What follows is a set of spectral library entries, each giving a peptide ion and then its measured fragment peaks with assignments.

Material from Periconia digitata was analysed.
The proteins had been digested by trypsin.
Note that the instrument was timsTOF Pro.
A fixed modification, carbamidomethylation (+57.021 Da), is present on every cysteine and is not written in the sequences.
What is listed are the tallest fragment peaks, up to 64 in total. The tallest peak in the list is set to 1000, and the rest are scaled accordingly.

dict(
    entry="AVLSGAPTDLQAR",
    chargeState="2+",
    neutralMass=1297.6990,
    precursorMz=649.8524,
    mz=[258.1450, 284.1930, 301.1800, 316.1320, 329.1750, 358.2150, 368.1880, 387.2050, 400.2240, 402.1550, 436.2330, 458.2400, 471.2850, 477.2720, 481.2710, 487.2640, 499.2870, 503.9140, 507.2520, 529.2650, 534.7550, 537.2960, 556.2910, 564.7260, 566.3050, 568.7910, 569.2550, 579.3010, 583.7870, 584.5190, 595.2490, 596.8020, 619.3200, 628.2360, 641.3500, 679.2590, 703.3620, 713.3860, 723.3780, 771.2800, 784.4270, 800.4210, 806.3980, 817.3340, 824.4220, 852.4220, 871.4590, 897.5070, 928.4720, 981.4690, 995.4240, 1012.5050, 1013.5080, 1015.5170, 1100.5710, 1105.5950, 1110.5179, 1111.5000, 1128.5900, 1167.5660, 1175.5630, 1211.6050, 1280.6450, 1298.7080],
    relInt=[24, 22, 73, 33, 37, 25, 31, 28, 30, 25, 25, 63, 33, 22, 23, 80, 53, 25, 27, 148, 24, 23, 21, 39, 26, 36, 75, 31, 39, 26, 25, 39, 30, 21, 104, 25, 39, 107, 75, 36, 250, 1000, 65, 22, 23, 111, 110, 89, 348, 96, 30, 24, 25, 463, 64, 34, 83, 28, 60, 125, 32, 38, 399, 223],
    assignment=["int. LSG", "b3", "", "", "", "", "", "", "", "", "y8++", "", "", "", "b6-H2O", "", "b6", "", "", "", "", "", "y11-NH3++", "", "", "", "", "", "", "", "", "", "", "", "precursor-NH3++", "", "y6", "", "", "", "", "y7", "", "", "", "", "y8", "", "y9", "", "", "", "", "y10", "", "", "", "", "y11", "", "", "", "", ""]
)
Confidence: firm, 99%